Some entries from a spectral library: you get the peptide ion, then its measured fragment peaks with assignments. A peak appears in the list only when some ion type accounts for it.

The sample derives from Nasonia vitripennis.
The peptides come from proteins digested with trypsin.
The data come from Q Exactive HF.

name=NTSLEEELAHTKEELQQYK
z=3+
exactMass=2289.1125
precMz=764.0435
m/z, intensidad, asignación
188.103, 367, a2
216.098, 483, b2
285.117, 171, b3-H2O
652.335, 120, y10(2+)
744.395, 162, y12(2+)
758.375, 182, parent-NH3(3+)
808.909, 122, y13(2+)
873.434, 256, y14(2+)
928.958, 146, y15-H2O(2+)
937.476, 138, y7
937.957, 414, y15(2+)
938.457, 538, y15(2+) isotope
969.453, 143, b9-H2O
987.472, 999, b9
994.501, 355, y16(2+)
1029.023, 126, y17-H2O(2+)
1029.500, 127, y17-NH3(2+)
1038.017, 645, y17(2+)
1166.595, 123, y9
1303.680, 187, y10
P(correct): 99%

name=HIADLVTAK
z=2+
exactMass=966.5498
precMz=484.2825
m/z, intensidad, asignación
72.081, 283, immonium V
74.061, 118, immonium T
84.081, 206, immonium K-NH3
86.097, 514, immonium L/I
110.071, 999, immonium H
129.102, 670, y1-H2O
130.086, 190, y1-NH3
147.113, 357, y1
185.165, 292, int(LV-CO)
200.139, 66, y2-H2O
201.123, 29, y2-NH3
213.159, 165, int(LV)
218.149, 196, y2
223.155, 928, a2
251.150, 521, b2
300.154, 117, int(IAD)
304.176, 28, b3-H2O
319.197, 291, y3
322.187, 31, b3
366.705, 63, b7-H2O(2+)
399.225, 31, int(ADLV)
418.266, 33, y4
437.213, 101, b4
531.348, 95, y5
550.298, 194, b5
621.368, 27, a6
649.368, 166, b6
717.413, 456, y7
732.403, 63, b7-H2O
830.497, 180, y8
P(correct): 99%